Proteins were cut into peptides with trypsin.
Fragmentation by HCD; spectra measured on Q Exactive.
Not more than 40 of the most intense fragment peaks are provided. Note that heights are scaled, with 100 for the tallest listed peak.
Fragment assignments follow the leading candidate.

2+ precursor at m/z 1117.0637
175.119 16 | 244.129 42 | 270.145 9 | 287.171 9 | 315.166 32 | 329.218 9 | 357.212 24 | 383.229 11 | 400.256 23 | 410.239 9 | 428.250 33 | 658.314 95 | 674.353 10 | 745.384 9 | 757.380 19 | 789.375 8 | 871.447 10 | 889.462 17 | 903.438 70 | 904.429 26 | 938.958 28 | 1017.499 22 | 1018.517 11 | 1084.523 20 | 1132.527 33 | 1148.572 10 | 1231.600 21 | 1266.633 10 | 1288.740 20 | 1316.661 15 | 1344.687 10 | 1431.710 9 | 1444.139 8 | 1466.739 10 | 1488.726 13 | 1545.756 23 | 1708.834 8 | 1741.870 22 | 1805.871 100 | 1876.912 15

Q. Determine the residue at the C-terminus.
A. It is arginine (R).

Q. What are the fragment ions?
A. 175.119 -> y1 +R | 658.314 -> y5 | 757.380 -> y6 +V | 1017.499 -> y8 +LM(+15.99) | 1132.527 -> y9 +D | 1231.600 -> y10 +V | 1344.687 -> y11 +L | 1431.710 -> y12 +S | 1488.726 -> y13 +G | 1545.756 -> y14 +G | 1708.834 -> y15 +Y | 1805.871 -> y16 +P | 903.438 -> y16(2+) | 1876.912 -> y17 +A | 938.958 -> y17(2+) | 244.129 -> b3 +SGV | 357.212 -> b4 +I | 428.250 -> b5 +A | 745.384 -> b8 +PYG | 1741.870 -> y16-CH4SO | 410.239 -> b5-H2O | 329.218 -> a4 | 400.256 -> a5 | 315.166 -> internal GGSL

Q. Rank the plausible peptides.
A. SGVIAPYGGSLVDLM(+15.99)VPQEER
Chance of being right: 0.99